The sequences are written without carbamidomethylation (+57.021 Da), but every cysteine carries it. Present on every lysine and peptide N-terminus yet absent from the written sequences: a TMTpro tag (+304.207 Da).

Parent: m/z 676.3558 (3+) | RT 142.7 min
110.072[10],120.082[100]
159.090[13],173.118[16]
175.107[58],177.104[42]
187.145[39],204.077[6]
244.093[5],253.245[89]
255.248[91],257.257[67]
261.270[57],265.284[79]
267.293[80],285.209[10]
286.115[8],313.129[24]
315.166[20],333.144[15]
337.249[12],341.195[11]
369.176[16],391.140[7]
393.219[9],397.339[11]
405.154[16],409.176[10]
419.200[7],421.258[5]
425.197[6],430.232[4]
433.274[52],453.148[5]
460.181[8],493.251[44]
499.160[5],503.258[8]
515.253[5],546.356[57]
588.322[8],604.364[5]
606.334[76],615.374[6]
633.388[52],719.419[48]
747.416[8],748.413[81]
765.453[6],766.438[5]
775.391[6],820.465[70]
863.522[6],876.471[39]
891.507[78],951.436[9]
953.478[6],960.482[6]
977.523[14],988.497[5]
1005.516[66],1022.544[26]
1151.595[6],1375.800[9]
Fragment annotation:
120.08,imm F
244.09,int(DQ)
419.20,y3-NH3
433.27,b1
493.25,y4
503.26,y9-NH3++
546.36,b2
606.33,y5
615.37,b3-H2O
633.39,b3
719.42,y6
748.41,b4
820.47,y7
876.47,b5
891.51,y8
977.52,a6
988.50,b6-NH3
1005.52,b6
1022.54,y9
1151.60,y10
Peptide call: QLSDQEMATILGFNR (confidence 99%)
Mods: only the fixed ones
Monoisotopic mass: 2026.0478 Da
Error: -1.1 ppm
Cleavages seen: 11 of 14
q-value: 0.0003
Observed mass: 2026.046 Da
Termini: one end was not made by the enzyme
Order not shown by the fragments: G12-R15

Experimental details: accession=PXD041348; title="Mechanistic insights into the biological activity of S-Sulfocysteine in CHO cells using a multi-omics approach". Taxonomy: Cricetulus griseus. Sample conditions: run type: fraction series; strain: CHO-K1 GS; material: cells; extract: tryptic peptides, high pH reversed-phase fraction; fraction: fraction 3. The protease here was trypsin. Measurements were performed with timsTOF Pro as the instrument.